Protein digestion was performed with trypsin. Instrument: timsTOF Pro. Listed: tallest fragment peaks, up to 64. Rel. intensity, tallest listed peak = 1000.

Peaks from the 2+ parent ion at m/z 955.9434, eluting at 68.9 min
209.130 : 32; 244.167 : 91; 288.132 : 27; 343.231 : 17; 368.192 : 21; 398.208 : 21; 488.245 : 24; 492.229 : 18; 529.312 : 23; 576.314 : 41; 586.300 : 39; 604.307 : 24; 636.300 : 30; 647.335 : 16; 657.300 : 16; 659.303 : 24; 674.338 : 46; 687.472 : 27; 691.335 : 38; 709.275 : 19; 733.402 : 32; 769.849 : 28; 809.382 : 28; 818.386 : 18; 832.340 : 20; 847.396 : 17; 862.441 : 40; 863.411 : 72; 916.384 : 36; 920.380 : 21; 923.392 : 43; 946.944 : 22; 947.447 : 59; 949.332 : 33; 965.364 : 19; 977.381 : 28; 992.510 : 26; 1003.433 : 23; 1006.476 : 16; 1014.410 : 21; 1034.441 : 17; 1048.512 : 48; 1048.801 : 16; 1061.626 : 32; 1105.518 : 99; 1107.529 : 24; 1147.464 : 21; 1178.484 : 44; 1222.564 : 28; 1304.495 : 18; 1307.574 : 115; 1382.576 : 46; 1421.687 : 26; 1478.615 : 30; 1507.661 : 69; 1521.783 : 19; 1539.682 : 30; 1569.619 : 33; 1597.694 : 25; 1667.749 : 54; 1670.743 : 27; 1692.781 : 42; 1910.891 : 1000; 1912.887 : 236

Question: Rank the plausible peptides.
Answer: FAGQSLSDGGEEGFWVPK [0.99]

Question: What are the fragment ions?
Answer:
ion	m/z
y2	244.167
y3	343.231
y4	529.312
y6	733.402
y7	862.441
y9	1048.512
y10	1105.518
y12	1307.574
y15^2+	818.386
y16	1692.781
b6	604.307
b7	691.335
b12	1178.484
b14	1382.576
b16	1667.749
y15-H2O^2+	809.382
b6-H2O	586.300
a6	576.314
precursor-H2O^2+	946.944
precursor-NH3^2+	947.447
precursor	1910.891

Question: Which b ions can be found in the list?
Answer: b6, b7, b12, b14 and b16.

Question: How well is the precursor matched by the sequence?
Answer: With a calculated m/z of 955.9496, the error comes to -6.5 ppm.

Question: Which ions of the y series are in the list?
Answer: y2, y3, y4, y6, y7, y9, y10, y12, y15 and y16.